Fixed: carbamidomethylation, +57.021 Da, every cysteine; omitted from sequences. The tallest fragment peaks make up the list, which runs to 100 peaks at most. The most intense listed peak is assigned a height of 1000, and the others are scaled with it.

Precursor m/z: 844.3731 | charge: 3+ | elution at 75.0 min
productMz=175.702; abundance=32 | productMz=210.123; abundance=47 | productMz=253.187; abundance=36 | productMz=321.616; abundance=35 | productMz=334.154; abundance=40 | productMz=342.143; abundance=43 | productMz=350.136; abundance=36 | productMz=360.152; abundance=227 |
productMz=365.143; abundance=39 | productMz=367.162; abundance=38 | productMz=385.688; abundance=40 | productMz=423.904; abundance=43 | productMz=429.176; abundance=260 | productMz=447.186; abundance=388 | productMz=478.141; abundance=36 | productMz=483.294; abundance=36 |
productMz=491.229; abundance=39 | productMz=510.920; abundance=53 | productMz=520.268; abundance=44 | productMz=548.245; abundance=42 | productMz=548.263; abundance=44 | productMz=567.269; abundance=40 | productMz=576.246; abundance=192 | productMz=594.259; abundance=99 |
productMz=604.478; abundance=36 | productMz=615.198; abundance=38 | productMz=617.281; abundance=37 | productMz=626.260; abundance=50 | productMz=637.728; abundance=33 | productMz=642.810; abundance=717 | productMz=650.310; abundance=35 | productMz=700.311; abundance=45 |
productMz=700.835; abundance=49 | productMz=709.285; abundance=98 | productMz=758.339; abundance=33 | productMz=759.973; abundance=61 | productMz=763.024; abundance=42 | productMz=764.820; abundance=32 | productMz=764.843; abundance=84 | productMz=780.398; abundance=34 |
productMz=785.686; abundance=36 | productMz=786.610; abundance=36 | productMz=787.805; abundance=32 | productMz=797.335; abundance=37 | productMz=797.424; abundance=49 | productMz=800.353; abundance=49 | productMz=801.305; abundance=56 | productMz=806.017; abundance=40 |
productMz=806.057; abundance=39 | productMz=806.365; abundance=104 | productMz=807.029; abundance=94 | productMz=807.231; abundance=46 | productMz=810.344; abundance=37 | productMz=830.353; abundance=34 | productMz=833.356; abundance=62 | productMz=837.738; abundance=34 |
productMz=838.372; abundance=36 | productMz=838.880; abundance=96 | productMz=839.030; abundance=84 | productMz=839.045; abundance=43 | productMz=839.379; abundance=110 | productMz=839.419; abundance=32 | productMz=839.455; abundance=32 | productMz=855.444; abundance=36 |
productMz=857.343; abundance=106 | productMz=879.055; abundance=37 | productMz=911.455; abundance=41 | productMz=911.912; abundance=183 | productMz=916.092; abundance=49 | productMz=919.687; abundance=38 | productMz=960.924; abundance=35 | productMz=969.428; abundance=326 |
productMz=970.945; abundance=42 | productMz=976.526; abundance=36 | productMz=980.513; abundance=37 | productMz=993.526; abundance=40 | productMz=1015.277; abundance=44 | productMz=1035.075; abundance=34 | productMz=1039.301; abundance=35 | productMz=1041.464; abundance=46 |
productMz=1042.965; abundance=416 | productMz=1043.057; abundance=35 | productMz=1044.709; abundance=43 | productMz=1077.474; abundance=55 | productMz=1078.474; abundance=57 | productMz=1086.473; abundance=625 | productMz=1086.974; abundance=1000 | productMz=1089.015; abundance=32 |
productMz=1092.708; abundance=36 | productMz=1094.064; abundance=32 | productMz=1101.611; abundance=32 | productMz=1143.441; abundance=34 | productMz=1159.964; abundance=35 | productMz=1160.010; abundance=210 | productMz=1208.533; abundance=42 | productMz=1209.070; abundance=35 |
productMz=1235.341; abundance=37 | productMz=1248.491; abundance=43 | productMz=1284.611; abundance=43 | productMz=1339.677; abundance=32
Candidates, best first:
1. DPFSFDFFEDPFEDFFGNRR - 0.99
Elemental formula: C120H151N27O35
Theoretical neutral mass: 2530.0866 Da
Matched intensity: 60%
Cleavages seen: 11 of 19
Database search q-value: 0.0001
From protein: DnaJ homolog subfamily B member 6 (DNAJB6, O75190)
Location: 108-127
Observed mass: 2530.097 Da
Peak labels:
342.143  b3-H2O
350.136  SFD internal
360.152  b3
429.176  b4-H2O
447.186  b4
576.246  b5-H2O
594.259  b5
642.810  y10++
700.311  y11++
709.285  b6
764.843  y12++
838.372  y13++
911.455  y7
911.912  y14++
960.924  y15-NH3++
969.428  y15++
1042.965  y16++
1077.474  y17-H2O++
1086.473  y17++
1086.974  y17++ isotope
1160.010  y18++
1208.533  y19++
1284.611  y10

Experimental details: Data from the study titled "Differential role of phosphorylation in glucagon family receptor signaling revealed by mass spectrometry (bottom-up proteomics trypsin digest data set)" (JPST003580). Sample source (organism): Homo sapiens. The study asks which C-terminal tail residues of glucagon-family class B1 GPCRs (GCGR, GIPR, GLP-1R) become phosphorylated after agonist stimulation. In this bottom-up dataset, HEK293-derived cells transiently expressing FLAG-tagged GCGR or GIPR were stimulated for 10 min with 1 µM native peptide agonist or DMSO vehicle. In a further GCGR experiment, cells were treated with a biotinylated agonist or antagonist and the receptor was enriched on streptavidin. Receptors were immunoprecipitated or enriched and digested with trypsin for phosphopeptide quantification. Conditions of this sample: strain: FreeStyle 293-F; material: cells; treatment: vehicle (DMSO); time: 10 min. Enzyme used for proteolysis: trypsin.